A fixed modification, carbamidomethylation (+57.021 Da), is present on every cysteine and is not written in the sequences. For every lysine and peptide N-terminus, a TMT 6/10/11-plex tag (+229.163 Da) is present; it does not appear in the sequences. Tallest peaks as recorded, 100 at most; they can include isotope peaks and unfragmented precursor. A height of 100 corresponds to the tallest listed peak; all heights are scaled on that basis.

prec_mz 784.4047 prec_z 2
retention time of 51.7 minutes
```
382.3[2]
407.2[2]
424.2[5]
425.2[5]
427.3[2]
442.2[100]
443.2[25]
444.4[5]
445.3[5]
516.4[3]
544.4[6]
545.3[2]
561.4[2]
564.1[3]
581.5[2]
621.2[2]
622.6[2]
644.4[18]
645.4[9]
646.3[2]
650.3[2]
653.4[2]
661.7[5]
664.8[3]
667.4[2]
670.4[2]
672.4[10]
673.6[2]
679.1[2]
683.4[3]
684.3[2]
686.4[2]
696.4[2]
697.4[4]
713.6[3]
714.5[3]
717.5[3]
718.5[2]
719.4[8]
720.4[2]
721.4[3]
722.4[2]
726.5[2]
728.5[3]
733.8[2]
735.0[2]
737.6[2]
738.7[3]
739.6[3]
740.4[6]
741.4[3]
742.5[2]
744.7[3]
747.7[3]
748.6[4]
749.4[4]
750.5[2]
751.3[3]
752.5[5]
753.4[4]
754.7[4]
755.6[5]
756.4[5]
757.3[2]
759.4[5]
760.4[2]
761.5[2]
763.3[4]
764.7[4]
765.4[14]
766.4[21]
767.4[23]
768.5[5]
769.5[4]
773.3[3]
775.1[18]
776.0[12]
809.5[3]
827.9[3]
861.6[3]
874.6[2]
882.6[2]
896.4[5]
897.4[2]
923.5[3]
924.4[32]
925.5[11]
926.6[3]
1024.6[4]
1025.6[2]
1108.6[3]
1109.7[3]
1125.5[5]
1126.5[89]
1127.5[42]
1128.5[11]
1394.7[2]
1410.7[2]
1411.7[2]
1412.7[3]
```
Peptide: SQVQHDSDPVAR, 99%
PTMs: only the fixed ones; Formula: C62[13C]4H107N20[15N]O23; Theoretical neutral mass: 1566.7953 Da; Bond coverage: 6 of 11; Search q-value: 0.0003; Order taken from the database: S1-Q2, S7-D8, P9-R12
Identified fragments: y(4) 442.2; b(8) 1126.5; b(8)+i 1127.5; b(6) 924.4; y(4)+i 443.2; prec-18^2 775.1; y(6) 644.4; b(6)+i 925.5; b(4) 672.4; y(6)+i 645.4; b(3) 544.4; y(7) 759.4; b(2) 445.3; y(8) 896.4; y(9) 1024.6; b(5) 809.5; a(3) 516.4; b(8)-18 1108.6; b(4)+i 673.6; y(7)+i 760.4; b(3)+i 545.3; y(9)+i 1025.6; y(8)+i 897.4; b(2)-18 427.3

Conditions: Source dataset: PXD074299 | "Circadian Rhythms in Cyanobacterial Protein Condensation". organism=Synechococcus elongatus PCC 7942 = FACHB-805. Sample details: strain: PCC 7942; time: dawn; extract: insoluble pellet fraction. Peptides were produced with trypsin as the protease. Acquired on Orbitrap Fusion Lumos with CID. Fragment m/z values are accurate only to about 0.5.